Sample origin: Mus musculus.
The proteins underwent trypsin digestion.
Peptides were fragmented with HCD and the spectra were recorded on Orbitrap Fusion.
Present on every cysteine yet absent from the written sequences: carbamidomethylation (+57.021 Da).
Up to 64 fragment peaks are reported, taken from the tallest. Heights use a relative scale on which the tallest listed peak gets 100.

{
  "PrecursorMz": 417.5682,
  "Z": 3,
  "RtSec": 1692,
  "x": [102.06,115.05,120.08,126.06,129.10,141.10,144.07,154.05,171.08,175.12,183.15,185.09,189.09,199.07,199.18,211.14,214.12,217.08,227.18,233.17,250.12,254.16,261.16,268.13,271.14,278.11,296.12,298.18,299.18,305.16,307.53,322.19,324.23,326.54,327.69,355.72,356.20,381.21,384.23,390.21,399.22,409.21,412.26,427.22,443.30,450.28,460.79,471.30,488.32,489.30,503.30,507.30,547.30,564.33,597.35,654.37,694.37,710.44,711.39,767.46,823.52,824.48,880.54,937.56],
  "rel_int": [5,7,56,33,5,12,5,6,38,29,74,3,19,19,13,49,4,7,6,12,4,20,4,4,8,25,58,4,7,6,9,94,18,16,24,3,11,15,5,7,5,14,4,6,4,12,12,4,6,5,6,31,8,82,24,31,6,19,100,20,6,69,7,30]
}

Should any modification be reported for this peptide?
Yes, it carries a diglycine remnant of ubiquitin on K7.

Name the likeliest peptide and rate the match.
1. ESPLLFK(+114.04)FR, probability 99%

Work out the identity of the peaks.
102.06 is a1 | 120.08 is imm F | 175.12 is y1 | 183.15 is int. PL-CO | 185.09 is int. SP | 189.09 is a2 | 199.07 is b2-H2O | 199.18 is int. LL-CO | 211.14 is int. PL | 217.08 is b2 | 227.18 is int. LL | 233.17 is int. LF-CO | 261.16 is int. LF | 296.12 is b3-H2O | 298.18 is int. SPL | 305.16 is y2-NH3 | 322.19 is y2 | 324.23 is int. PLL | 356.20 is y4++ | 390.21 is int. FK(+114.04) | 399.22 is a4 | 409.21 is b4-H2O | 427.22 is b4 | 471.30 is int. PLLF | 503.30 is int. LFK(+114.04) | 547.30 is y3-NH3 | 564.33 is y3 | 694.37 is y4-NH3 | 711.39 is y4 | 824.48 is y5 | 937.56 is y6

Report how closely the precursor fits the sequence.
The m/z calculates to 417.5679, so the error is +0.7 ppm.